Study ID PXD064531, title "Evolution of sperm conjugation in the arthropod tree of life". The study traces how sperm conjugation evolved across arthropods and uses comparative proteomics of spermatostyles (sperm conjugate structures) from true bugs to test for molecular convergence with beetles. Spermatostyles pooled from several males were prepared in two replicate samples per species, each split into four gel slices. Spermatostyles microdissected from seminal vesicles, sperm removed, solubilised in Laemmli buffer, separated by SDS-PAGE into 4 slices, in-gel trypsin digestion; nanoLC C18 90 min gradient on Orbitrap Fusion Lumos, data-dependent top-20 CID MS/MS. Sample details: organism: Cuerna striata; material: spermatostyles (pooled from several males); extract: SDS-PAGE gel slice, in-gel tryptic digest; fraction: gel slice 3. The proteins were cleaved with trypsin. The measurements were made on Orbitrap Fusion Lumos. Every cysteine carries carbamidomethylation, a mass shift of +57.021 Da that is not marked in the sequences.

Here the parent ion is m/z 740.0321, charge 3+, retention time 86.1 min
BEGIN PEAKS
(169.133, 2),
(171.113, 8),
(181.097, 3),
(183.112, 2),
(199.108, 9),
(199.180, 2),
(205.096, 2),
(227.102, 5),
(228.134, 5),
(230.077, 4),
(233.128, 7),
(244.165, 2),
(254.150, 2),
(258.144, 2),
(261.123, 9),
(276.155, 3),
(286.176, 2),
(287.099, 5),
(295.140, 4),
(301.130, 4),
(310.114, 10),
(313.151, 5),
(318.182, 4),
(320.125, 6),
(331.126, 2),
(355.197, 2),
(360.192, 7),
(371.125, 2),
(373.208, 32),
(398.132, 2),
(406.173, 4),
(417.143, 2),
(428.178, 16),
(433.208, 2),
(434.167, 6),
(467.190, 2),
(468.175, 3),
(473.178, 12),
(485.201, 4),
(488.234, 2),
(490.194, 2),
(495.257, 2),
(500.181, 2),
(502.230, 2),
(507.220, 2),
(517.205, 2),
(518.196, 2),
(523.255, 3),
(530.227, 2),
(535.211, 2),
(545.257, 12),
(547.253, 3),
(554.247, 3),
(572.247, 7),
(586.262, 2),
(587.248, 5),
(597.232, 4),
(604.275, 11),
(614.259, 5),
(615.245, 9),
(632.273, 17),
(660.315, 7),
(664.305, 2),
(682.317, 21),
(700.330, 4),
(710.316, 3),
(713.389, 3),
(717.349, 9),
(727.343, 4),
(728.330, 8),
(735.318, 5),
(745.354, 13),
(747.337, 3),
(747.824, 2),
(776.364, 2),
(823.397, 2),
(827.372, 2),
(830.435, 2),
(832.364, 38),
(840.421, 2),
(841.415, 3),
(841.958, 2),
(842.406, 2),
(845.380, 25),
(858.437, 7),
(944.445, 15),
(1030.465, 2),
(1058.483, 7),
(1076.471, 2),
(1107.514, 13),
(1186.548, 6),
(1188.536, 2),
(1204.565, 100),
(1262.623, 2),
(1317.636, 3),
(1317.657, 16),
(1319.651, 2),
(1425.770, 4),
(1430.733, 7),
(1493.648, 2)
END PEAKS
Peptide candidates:
  GVPTNDGFILPYVYHGDPEK (0.99)
Formula: C103H148N24O31; Precursor mass error: +0.1 ppm; Bonds covered: 13 of 19; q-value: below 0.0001; From protein: J domain-containing protein (g.23900, A0A1B6F5N3); Residues: 70-89; Observed mass: 2217.074 Da; Order not fixed by the main ion series: G1-P3, N5-F8, E19-K20
Annotation: PT-CO internal 171.113 | PT-H2O internal 181.097 | PT internal 199.108 | GF internal 205.096 | PE internal 227.102 | ND internal 230.077 | PY-CO internal 233.128 | b3 254.150 | y2-H2O 258.144 | PY internal 261.123 | y2 276.155 | NDG internal 287.099 | PTN-H2O internal 295.140 | YH internal 301.130 | HGD internal 310.114 | PTN internal 313.151 | GFI internal 318.182 | DGF internal 320.125 | TND internal 331.126 | b4 355.197 | PYV internal 360.192 | y3 373.208 | PTND internal 428.178 | DGFI internal 433.208 | NDGF internal 434.167 | YHGD internal 473.178 | PTNDG internal 485.201 | y4 488.234 | PYVY internal 523.255 | y5 545.257 | PYVYH internal 660.315 | y6-H2O 664.305 | y6 682.317 | y7-H2O 827.372 | y7 845.380 | y8 944.445 | y9 1107.514 | y10-H2O 1186.548 | y10 1204.565 | y11 1317.657 | y12 1430.733